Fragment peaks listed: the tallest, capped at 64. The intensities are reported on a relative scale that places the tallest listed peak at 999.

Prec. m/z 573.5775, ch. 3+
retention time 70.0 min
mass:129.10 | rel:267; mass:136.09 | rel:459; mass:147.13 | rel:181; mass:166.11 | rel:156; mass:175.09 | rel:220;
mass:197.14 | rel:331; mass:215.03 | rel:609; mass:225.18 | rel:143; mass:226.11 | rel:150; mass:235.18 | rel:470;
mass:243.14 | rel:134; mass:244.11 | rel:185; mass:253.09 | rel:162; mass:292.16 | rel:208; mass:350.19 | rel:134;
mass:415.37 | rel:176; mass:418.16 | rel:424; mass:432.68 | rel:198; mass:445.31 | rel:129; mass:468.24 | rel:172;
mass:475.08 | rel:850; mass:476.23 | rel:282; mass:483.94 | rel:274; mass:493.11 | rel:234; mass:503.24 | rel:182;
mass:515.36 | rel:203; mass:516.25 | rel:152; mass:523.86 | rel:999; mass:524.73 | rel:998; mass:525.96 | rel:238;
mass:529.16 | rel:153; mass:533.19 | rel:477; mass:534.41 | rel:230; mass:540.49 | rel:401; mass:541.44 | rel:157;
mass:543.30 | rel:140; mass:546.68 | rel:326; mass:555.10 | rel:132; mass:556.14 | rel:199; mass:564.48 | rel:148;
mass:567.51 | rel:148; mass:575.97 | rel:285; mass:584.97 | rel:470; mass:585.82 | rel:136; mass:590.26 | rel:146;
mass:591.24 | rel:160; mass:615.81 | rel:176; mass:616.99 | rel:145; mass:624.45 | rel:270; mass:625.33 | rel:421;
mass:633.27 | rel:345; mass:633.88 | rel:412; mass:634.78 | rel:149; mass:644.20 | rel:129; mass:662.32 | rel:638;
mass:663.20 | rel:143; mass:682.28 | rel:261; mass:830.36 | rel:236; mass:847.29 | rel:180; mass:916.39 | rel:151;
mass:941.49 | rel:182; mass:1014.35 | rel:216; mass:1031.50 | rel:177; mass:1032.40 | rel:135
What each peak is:
| m/z | ion |
|---|---|
| 175.09 | y1+ |
| 215.03 | a2+ |
| 225.18 | b2-H2O+ |
| 243.14 | b2+ |
| 418.16 | y3+ |
| 493.11 | y12+++ |
| 529.16 | b9++ |
| 533.19 | y4+ |
| 540.49 | precursor-H3PO4+++ |
| 584.97 | y10-H3PO4++ or b10-H2O++ |
| 590.26 | b5+ |
| 633.88 | y10++ |
| 644.20 | y5-H2O+ |
| 662.32 | y5+ |
| 663.20 | y5+ isotope |
| 682.28 | y11++ |
| 847.29 | y7+ |
| 916.39 | y8-H3PO4+ |
| 1014.35 | y8+ |
Call: ELLPHDS[Phospho]GQEDNER, 0.99
Modifications: phosphorylation on S7
Chemical formula: C66H104N21O31P
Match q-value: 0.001

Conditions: The material is from Saccharomyces cerevisiae. enzyme=trypsin. Mass spectrometer: Orbitrap Fusion Lumos. MS2 resolution: low (0.5 m/z tolerance).